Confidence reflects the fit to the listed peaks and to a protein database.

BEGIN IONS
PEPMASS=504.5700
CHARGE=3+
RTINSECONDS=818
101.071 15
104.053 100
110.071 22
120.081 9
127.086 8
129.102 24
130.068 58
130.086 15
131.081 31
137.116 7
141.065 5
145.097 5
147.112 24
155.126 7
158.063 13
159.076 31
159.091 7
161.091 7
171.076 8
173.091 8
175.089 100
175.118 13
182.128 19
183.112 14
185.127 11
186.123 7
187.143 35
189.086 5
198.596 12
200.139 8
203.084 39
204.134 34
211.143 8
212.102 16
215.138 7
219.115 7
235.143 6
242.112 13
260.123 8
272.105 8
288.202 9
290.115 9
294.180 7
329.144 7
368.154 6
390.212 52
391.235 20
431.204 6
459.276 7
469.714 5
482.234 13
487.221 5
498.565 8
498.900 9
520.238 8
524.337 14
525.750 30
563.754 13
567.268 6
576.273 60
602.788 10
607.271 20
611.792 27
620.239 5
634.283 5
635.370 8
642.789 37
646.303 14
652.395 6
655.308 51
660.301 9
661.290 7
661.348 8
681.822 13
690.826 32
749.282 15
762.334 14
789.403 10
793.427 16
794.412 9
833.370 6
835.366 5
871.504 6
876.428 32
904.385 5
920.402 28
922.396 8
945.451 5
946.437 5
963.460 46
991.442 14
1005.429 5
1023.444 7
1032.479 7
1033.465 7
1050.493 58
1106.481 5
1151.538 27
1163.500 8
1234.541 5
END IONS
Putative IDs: {"MASATSSSQRDWGK": "probable"}
Mods: none
Monoisotopic mass: 1510.6834 Da
Precursor error: +3.1 ppm
Backbone bonds with an ion: 11 of 13
Source protein: E3 ubiquitin-protein ligase UHRF1 (UHRF1, Q96T88)
Location: 386-399
Protein's organism: Homo sapiens
Annotation: 101.071 = imm(Q) | 104.053 = imm(M) | 129.102 = y1-H2O | 130.086 = y1-NH3 | 131.081 = int. AS-CO | 141.065 = int. AS-H2O | 145.097 = int. AT-CO | 147.112 = y1 | 159.076 = int. AS | 159.091 = imm(W) | 161.091 = int. TS-CO | 171.076 = int. TS-H2O | 173.091 = int. AT | 175.089 = a2 | 186.123 = y2-H2O | 189.086 = int. TS | 203.084 = b2 | 204.134 = y2 | 242.112 = int. SAT-H2O | 260.123 = int. SAT | 272.105 = b3-H2O | 290.115 = b3 | 390.212 = y3 | 482.234 = y8^2+ | 487.221 = int. SQRD | 498.565 = p-H2O^3+ | 498.900 = p-H2O^3+ isotope | 525.750 = y9^2+ | 567.268 = y10-H2O^2+ | 576.273 = y10^2+ | 602.788 = y11-H2O^2+ | 611.792 = y11^2+ | 646.303 = y12-H2O^2+ | 655.308 = y12^2+ | 681.822 = y13-H2O^2+ | 690.826 = y13^2+ | 789.403 = y6 | 876.428 = y7 | 945.451 = y8-H2O | 946.437 = y8-NH3 | 963.460 = y8 | 1032.479 = y9-H2O | 1033.465 = y9-NH3 | 1050.493 = y9 | 1151.538 = y10

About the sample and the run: The specimen is from Homo sapiens. Sample conditions: strain: HEK293; material: cells; extract: total proteome; method: SILAC labelling; fraction: 12. Digestion of the proteins employed trypsin. Fragmentation was carried out by HCD.